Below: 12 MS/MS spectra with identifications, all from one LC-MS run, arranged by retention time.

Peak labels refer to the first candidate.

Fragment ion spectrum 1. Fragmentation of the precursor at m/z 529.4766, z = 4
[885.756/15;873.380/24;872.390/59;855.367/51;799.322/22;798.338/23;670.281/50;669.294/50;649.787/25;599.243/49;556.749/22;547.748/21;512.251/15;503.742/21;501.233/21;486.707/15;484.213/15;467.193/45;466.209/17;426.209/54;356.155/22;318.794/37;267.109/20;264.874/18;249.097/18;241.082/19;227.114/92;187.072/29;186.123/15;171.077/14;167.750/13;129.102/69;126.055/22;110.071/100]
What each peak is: 227.11 is y2+ +HA, 356.16 is y3+ +E, 484.21 is y4+ +Q, 599.24 is y5+ +D, 670.28 is y6+ +A, 799.32 is y7+ +E, 873.38 is b8+, 501.23 is b9++ +K, 466.21 is y4-H2O+, 467.19 is y4-NH3+, 426.21 is b4-H2O+, 669.29 is b6-H2O+, 798.34 is b7-H2O+, 855.37 is b8-H2O+, 556.75 is b10-H2O++, 649.79 is b12-H2O++, 186.12 is int GK, 187.07 is int EG, 249.10 is int EH-H2O, 267.11 is int EH, 110.07 is imm. H
Sequence: ESARQDEGKEEGEADQEHA
Match confidence: probable
Modified residues: none
Molecular formula: C82H127N27O39
Precursor error: -0.5 ppm
Matched intensity: 69%
Backbone bonds with an ion: 8 of 18
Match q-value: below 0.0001

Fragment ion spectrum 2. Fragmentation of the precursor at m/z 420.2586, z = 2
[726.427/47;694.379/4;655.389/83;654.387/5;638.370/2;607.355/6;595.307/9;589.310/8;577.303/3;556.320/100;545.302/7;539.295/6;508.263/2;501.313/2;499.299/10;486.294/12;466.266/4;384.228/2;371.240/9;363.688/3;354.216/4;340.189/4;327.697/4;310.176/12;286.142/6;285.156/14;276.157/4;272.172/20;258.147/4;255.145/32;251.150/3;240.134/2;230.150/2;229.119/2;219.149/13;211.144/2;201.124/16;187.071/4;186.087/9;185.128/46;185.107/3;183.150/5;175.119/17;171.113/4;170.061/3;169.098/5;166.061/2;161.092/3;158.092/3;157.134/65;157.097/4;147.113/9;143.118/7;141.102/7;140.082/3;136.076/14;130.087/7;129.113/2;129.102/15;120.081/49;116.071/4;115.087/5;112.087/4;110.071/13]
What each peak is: 175.12 is y1+ +R, 272.17 is y2+ +P, 371.24 is y3+ +V, 499.30 is y4+ +Q, 556.32 is y5+ +G, 655.39 is y6+ +V, 726.43 is y7+ +A, 185.13 is b2+ +LA, 158.09 is y1-NH3+, 255.15 is y2-NH3+, 354.22 is y3-NH3+, 539.30 is y5-NH3+, 157.13 is a2+, 129.10 is int VG-CO, 143.12 is int AV-CO, 157.10 is int VG, 171.11 is int AV, 186.09 is int GQ, 285.16 is int VGQ, 112.09 is imm. R-NH3, 129.11 is imm. R
Sequence: LAVGQVPR
Match confidence: secure
Modified residues: none
Molecular formula: C37H66N12O10
Precursor error: +0.2 ppm
Matched intensity: 64%
Backbone bonds with an ion: 7 of 7
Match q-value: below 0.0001

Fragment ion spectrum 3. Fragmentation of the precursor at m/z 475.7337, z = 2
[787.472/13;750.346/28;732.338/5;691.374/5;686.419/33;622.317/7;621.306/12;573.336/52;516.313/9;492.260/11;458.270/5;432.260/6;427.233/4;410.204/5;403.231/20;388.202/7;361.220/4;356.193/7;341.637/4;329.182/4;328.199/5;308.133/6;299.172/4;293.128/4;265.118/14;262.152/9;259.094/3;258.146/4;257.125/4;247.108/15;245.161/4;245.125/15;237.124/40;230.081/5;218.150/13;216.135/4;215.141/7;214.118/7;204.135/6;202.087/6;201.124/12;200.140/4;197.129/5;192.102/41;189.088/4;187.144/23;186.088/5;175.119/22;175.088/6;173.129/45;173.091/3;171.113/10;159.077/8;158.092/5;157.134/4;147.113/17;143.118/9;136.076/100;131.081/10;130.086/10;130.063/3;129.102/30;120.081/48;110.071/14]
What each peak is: 175.12 is y1+ +R, 262.15 is y2+ +S, 361.22 is y3+ +V, 492.26 is y4+ +M, 621.31 is y5+ +E, 750.35 is y6+ +E, 201.12 is b2+ +SL, 158.09 is y1-NH3+, 245.13 is y2-NH3+, 732.34 is y6-H2O+, 173.13 is a2+
Sequence: SLEEMVSR
Match confidence: secure
Modified residues: none
Molecular formula: C38H67N11O15S
Precursor error: -1.1 ppm
Matched intensity: 20%
Backbone bonds with an ion: 6 of 7
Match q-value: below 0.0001
Probable co-eluting peptide: YTIGLGQAK [z=2] - 147.11 is y1+, 218.15 is y2+, 265.12 is b2+, 403.23 is y4+, 516.31 is y5+, 573.34 is y6+, 686.42 is y7+, 787.47 is y8+

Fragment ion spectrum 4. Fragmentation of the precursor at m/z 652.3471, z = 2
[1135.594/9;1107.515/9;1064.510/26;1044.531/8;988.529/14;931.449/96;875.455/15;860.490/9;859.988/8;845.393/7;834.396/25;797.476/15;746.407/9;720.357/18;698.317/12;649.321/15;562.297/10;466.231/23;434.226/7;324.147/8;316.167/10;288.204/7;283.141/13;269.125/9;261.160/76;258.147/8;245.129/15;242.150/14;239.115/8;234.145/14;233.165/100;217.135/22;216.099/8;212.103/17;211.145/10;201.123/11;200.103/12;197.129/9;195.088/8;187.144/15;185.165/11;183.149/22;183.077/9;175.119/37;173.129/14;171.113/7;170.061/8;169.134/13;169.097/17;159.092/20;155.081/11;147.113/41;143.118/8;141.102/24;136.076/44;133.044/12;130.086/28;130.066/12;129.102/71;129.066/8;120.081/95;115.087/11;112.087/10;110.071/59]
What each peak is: 147.11 is y1+ +K, 746.41 is y6+, 875.46 is y7+ +E, 988.53 is y8+ +L, 1135.59 is y9+ +F, 169.10 is b2+ +AP, 316.17 is b3+ +F, 129.10 is y1-H2O+, 130.09 is y1-NH3+, 258.15 is y2-NH3+, 141.10 is a2+, 120.08 is imm. F
Sequence: APFLETEQLQK
Match confidence: secure
Modified residues: none
Molecular formula: C59H94N14O19
Precursor error: -1.8 ppm
Matched intensity: 26%
Backbone bonds with an ion: 5 of 10
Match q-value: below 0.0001
Probable co-eluting peptide: FLIPNASQAESK [z=2] - 234.15 is y2+, 261.16 is b2+, 434.23 is y4+, 649.32 is y6+, 720.36 is y7+, 834.40 is y8+, 931.45 is y9+, 1044.53 is y10+

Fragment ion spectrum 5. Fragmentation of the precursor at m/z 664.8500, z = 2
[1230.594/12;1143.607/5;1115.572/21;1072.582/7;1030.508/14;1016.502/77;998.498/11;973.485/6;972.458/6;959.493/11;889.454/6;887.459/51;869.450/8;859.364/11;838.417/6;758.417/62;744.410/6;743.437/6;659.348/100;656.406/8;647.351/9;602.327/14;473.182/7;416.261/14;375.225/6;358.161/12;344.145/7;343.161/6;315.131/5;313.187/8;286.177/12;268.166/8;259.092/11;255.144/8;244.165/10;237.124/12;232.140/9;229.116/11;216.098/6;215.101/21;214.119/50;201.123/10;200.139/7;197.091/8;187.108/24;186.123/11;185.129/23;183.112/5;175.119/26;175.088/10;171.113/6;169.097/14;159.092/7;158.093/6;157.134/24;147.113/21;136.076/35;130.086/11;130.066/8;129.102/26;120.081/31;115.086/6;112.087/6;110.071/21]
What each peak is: 175.12 is y1+ +R, 232.14 is y2+ +G, 416.26 is y4+ +AL, 602.33 is y6+ +GE, 659.35 is y7+ +G, 758.42 is y8+ +V, 887.46 is y9+ +E, 1016.50 is y10+ +E, 1115.57 is y11+ +V, 214.12 is b2+ +VN, 313.19 is b3+ +V, 158.09 is y1-NH3+, 869.45 is y9-H2O+, 998.50 is y10-H2O+, 197.09 is b2-NH3+, 186.12 is a2+, 157.13 is int AL-CO, 171.11 is int LG, 185.13 is int AL, 201.12 is int VE-CO, 229.12 is int VE, 259.09 is int EE, 315.13 is int GGEA, 343.16 is int NVE, 358.16 is int VEE, 112.09 is imm. R-NH3
Sequence: VNVEEVGGEALGR
Match confidence: probable
Modified residues: none
Molecular formula: C55H93N17O21
Precursor error: +9.2 ppm
Matched intensity: 57%
Backbone bonds with an ion: 9 of 12
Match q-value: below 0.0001

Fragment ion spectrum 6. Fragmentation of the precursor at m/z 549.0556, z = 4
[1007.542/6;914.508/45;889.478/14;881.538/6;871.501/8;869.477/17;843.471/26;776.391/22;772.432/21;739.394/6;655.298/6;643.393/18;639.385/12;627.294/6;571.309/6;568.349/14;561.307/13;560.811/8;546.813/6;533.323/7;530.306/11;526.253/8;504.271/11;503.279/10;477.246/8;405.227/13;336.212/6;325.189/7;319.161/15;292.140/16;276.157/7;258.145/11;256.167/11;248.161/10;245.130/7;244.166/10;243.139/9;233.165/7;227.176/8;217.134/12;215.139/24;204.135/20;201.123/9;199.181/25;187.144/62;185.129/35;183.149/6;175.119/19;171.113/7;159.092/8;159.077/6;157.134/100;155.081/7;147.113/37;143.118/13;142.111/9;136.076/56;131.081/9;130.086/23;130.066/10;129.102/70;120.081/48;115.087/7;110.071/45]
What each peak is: 147.11 is y1+ +K, 204.14 is y2+ +G, 319.16 is y3+ +D, 776.39 is y7+, 889.48 is y8+ +L, 185.13 is b2+ +AL, 129.10 is y1-H2O+, 130.09 is y1-NH3+, 157.13 is a2+, 292.14 is int PGH, 405.23 is int LPGH, 533.32 is int PGHLK, 110.07 is imm. H, 120.08 is imm. F
Sequence: ALPGHLKPFETLLSQNKDGK
Match confidence: probable
Modified residues: none
Molecular formula: C99H161N27O29
Precursor error: -0.9 ppm
Matched intensity: 42%
Backbone bonds with an ion: 6 of 19
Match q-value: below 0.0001
Probable co-eluting peptide: ALAAELNQLR [z=2] - 175.12 is y1+, 256.17 is b3+, 530.31 is y4+, 643.39 is y5+, 772.43 is y6+, 843.47 is y7+, 914.51 is y8+

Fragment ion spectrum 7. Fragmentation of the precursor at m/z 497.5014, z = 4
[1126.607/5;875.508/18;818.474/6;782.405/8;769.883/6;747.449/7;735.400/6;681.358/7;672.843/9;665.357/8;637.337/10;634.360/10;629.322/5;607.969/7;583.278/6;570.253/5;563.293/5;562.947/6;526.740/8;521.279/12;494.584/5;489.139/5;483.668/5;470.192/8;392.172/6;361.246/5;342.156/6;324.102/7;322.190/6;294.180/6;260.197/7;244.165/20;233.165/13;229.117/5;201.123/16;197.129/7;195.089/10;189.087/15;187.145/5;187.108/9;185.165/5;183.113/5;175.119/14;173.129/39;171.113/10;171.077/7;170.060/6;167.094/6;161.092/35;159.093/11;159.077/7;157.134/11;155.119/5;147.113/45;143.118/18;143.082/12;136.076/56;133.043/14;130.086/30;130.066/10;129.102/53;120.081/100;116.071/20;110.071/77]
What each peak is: 147.11 is y1+ +K, 260.20 is y2+ +L, 361.25 is y3+ +T, 521.28 is y4+ +C[Carbamidomethyl], 634.36 is y5+ +I, 747.45 is y6+ +L, 818.47 is y7+ +A, 875.51 is y8+ +G, 1126.61 is y11+ +GGH, 629.32 is y12++ +M, 672.84 is y13++ +S, 494.58 is y14+++ +H, 769.88 is y15++ +G, 189.09 is b2+ +TS, 129.10 is y1-H2O+, 130.09 is y1-NH3+, 171.08 is b2-H2O+, 161.09 is a2+, 167.09 is int GH-CO, 173.13 is int SI-CO, 183.11 is int SI-H2O, 195.09 is int GH, 201.12 is int SI, 342.16 is int FGH, 110.07 is imm. H, 120.08 is imm. F, 133.04 is imm. C(cam)
Sequence: TSIFGHSMGGHGALIC[Carbamidomethyl]TLK
Match confidence: secure
Modified residues: carbamidomethylation on C16
Molecular formula: C86H139N25O25S2
Precursor error: -2.5 ppm
Matched intensity: 60%
Backbone bonds with an ion: 14 of 18
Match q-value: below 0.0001

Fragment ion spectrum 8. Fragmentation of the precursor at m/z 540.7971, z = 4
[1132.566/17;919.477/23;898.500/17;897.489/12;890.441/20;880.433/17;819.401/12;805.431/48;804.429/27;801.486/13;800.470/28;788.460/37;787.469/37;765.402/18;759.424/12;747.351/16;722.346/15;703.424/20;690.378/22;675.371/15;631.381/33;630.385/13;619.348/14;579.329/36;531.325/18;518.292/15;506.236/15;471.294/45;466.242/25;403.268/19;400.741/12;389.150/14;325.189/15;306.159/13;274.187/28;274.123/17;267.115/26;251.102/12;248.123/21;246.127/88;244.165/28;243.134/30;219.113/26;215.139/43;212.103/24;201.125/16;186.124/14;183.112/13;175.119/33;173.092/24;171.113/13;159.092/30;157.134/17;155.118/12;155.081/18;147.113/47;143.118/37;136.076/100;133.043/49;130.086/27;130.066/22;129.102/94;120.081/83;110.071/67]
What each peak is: 147.11 is y1+ +K, 403.27 is y4+ +AGK, 518.29 is y5+ +D, 631.38 is y6+ +L, 787.47 is y8+ +GV, 243.13 is b2+ +LE, 1132.57 is b11+, 765.40 is b15++, 129.10 is y1-H2O+, 130.09 is y1-NH3+, 898.50 is y9-NH3+, 215.14 is a2+, 110.07 is imm. H
Sequence: LEAELAAHEPAIQGVLDAGKK
Match confidence: probable
Modified residues: none
Molecular formula: C95H158N26O31
Precursor error: +0.3 ppm
Matched intensity: 26%
Backbone bonds with an ion: 7 of 20
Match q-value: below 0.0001

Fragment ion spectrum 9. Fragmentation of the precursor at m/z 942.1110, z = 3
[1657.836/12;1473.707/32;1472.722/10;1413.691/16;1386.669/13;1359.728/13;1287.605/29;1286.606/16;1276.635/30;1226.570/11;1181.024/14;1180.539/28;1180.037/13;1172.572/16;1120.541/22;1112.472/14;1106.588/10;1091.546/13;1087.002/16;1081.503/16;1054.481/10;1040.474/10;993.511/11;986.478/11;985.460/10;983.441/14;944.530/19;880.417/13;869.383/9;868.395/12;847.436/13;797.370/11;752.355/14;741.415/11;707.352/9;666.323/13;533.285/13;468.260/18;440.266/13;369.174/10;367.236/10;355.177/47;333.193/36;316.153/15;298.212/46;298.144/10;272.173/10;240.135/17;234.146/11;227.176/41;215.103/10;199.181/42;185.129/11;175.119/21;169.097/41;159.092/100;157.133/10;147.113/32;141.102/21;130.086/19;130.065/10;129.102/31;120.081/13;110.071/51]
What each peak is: 147.11 is y1+ +K, 333.19 is y2+ +W, 1091.55 is y10+, 215.10 is b2+ +VD, 316.15 is b3+ +T, 666.32 is b6+ +VNH, 797.37 is b7+ +M, 868.40 is b8+ +A, 983.44 is b9+ +D, 1112.47 is b10+ +E, 129.10 is y1-H2O+, 130.09 is y1-NH3+, 986.48 is y9-H2O+, 298.14 is b3-H2O+, 110.07 is imm. H, 159.09 is imm. W
Sequence: VDTVNHMADELINSGHSDAATIAEWK
Match confidence: probable
Modified residues: none
Molecular formula: C120H186N34O43S
Precursor error: -0.8 ppm
Matched intensity: 31%
Backbone bonds with an ion: 10 of 25
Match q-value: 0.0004

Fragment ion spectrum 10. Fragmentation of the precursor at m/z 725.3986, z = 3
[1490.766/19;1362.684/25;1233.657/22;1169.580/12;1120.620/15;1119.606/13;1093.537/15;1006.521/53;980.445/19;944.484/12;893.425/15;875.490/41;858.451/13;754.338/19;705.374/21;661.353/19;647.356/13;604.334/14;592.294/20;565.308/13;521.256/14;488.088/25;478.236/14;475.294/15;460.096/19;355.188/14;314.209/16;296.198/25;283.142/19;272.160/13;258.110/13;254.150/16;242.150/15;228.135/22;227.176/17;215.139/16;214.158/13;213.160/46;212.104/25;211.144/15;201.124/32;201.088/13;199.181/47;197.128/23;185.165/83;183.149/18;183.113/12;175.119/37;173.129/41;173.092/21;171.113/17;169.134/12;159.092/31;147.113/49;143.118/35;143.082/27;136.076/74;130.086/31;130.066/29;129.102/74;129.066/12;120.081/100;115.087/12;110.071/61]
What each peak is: 147.11 is y1+ +K, 475.29 is y4+ +EAK, 604.33 is y5+ +E, 875.49 is y8+ +SAL, 1006.52 is y9+ +M, 1119.61 is y10+ +L, 1233.66 is y11+ +N, 1362.68 is y12+ +E, 1490.77 is y13+ +Q, 213.16 is b2+ +VL, 314.21 is b3+ +T, 129.10 is y1-H2O+, 130.09 is y1-NH3+, 858.45 is y8-NH3+, 296.20 is b3-H2O+, 185.17 is a2+, 254.15 is int VTA-H2O, 272.16 is int VTA
Sequence: VLTVTAVQENLMSALEEAKK
Match confidence: secure
Modified residues: none
Molecular formula: C94H164N24O32S
Precursor error: +3.5 ppm
Matched intensity: 34%
Backbone bonds with an ion: 11 of 19
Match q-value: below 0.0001

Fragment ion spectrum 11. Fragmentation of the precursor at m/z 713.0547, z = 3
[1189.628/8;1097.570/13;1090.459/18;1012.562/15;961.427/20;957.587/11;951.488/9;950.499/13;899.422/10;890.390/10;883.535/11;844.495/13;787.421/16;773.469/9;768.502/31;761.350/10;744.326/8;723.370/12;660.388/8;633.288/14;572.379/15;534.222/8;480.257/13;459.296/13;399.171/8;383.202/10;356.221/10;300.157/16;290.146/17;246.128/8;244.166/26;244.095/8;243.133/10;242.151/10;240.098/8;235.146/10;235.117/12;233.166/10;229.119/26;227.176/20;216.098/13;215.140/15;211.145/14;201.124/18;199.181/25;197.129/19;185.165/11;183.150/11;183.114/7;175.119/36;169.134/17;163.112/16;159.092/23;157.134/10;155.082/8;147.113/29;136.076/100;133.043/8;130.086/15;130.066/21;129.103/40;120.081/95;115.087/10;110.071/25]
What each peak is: 147.11 is y1+ +K, 459.30 is y5+, 572.38 is y6+ +I, 768.50 is y8+ +PV, 883.54 is y9+ +D, 1012.56 is y10+ +E, 899.42 is b8+, 129.10 is y1-H2O+, 130.09 is y1-NH3+, 201.12 is y2-NH3+, 660.39 is y13-H2O++, 159.09 is imm. W
Sequence: WVDQSSPVLLEDPVIGALAK
Match confidence: probable
Modified residues: none
Molecular formula: C98H157N23O30
Precursor error: -2.1 ppm
Matched intensity: 21%
Backbone bonds with an ion: 7 of 19
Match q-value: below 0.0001
Probable co-eluting peptide: QMGFPLIYVEAEQVEDDR [z=3] - 175.12 is y1+, 290.15 is y2+, 534.22 is y4+, 633.29 is y5+, 761.35 is y6+, 787.42 is b7+, 890.39 is y7+, 961.43 is y8+

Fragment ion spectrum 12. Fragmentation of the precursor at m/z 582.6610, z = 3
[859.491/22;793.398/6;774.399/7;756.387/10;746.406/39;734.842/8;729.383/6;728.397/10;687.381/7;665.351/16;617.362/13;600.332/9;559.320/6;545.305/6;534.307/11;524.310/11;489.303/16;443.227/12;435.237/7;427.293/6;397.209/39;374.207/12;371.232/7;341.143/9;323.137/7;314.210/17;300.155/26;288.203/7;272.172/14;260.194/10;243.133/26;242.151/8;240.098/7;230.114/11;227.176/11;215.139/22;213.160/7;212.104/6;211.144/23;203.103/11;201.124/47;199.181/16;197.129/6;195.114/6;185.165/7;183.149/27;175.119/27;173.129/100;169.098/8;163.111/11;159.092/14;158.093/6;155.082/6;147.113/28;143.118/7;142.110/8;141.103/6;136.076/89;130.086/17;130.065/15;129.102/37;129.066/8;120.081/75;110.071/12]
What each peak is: 147.11 is y1+ +K, 260.19 is y2+ +L, 489.30 is y4+ +TQ, 617.36 is y5+ +Q, 746.41 is y6+ +E, 859.49 is y7+ +L, 243.13 is b2+ +IE, 524.31 is b5+ +APL, 687.38 is b6+ +Y, 774.40 is b7+ +S, 129.10 is y1-H2O+, 130.09 is y1-NH3+, 371.23 is y3-NH3+, 600.33 is y5-NH3+, 728.40 is y6-H2O+, 729.38 is y6-NH3+, 756.39 is b7-H2O+, 215.14 is a2+, 314.21 is int SLL, 374.21 is int PLY, 136.08 is imm. Y
Sequence: IEAPLYSLLEQTQLK
Match confidence: secure
Modified residues: none
Molecular formula: C80H132N18O25
Precursor error: +0.0 ppm
Matched intensity: 38%
Backbone bonds with an ion: 10 of 14
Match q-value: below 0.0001

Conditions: Derived from Oryctolagus cuniculus. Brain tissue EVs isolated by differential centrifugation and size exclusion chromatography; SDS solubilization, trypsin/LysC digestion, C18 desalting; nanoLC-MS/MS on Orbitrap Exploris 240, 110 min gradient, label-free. Experimental condition: material: brain-derived extracellular vesicles. Proteolysis was carried out with trypsin. Spectrometer: Orbitrap Exploris 240.